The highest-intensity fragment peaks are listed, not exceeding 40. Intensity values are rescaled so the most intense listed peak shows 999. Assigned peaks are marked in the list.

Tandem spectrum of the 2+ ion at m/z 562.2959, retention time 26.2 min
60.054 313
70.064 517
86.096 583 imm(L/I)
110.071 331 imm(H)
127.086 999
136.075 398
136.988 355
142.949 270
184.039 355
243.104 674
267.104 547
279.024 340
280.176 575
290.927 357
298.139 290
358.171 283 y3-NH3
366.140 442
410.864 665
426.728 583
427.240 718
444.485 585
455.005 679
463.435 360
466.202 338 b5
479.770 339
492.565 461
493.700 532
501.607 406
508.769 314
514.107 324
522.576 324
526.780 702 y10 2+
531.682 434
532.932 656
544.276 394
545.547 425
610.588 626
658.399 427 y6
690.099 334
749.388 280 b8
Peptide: AAEHGLGIAER (prob. 90%)
Modified residues: none | Elemental formula: C47H78N16O16 | Precursor error: -0.8 ppm | Matched intensity: 16% | Bonds covered: 3 of 10 | Species: Haloferax mediterranei

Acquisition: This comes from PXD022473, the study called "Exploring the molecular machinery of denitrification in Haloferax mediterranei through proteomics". This sample is of Haloferax mediterranei ATCC 33500 origin. Recorded for this sample: strain: R-4 (ATCC 33500); material: membrane fraction (detergent micelles); genotype: wild type; treatment: anaerobic with 50 mM nitrate (denitrifying); time: 6 days anaerobic incubation; medium: 20% salt water with 0.5% yeast extract; extract: Triton X-100 solubilised membrane proteins; method: reversed-phase peptide LC, positive ESI QTOF, Auto MS/MS. Protein cleavage by trypsin. Spectra were acquired by CID fragmentation.